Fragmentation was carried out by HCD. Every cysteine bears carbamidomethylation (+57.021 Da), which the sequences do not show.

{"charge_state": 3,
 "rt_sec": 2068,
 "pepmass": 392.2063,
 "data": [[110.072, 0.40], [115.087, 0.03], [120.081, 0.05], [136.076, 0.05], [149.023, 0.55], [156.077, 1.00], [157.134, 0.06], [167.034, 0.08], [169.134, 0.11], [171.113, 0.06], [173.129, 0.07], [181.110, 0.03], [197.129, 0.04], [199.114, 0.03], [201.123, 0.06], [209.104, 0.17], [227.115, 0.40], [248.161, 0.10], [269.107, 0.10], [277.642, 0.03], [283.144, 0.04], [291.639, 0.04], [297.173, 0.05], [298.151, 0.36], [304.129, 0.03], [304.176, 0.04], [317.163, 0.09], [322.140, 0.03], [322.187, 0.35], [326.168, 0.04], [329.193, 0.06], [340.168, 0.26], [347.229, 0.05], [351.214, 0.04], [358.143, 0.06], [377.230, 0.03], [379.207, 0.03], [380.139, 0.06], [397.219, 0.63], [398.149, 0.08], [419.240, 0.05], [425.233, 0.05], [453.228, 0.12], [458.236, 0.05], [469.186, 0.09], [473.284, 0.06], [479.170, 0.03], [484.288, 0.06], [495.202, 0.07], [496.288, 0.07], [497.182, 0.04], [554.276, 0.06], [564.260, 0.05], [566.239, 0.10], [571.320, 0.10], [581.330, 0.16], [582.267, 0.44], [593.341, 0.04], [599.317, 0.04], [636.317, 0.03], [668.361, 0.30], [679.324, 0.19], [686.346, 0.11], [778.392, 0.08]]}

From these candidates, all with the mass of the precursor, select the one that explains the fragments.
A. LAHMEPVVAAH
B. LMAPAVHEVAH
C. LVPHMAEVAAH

It's A: LAHMEPVVAAH. b and y ions matched: 15 for A, 2 for B and 6 for C.

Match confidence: 99%
Fragment annotation: 110.072 imm. H, 156.077 y1, 157.134 a2, 169.134 internal PV-CO, 171.113 internal VA, 197.129 internal PV, 199.114 y4(2+), 209.104 y2-H2O, 227.115 y2, 269.107 internal HM, 291.639 b5(2+), 297.173 y6(2+), 298.151 y3, 304.176 b3-H2O, 322.187 b3, 340.168 b6(2+), 358.143 internal MEP, 379.207 y4-H2O, 380.139 internal HME-H2O, 397.219 y4, 398.149 internal HME, 425.233 a4, 453.228 b4, 469.186 internal AHME, 495.202 internal HMEP, 496.288 y5, 554.276 a5, 564.260 b5-H2O, 582.267 b5, 593.341 y6, 679.324 b6, 778.392 b7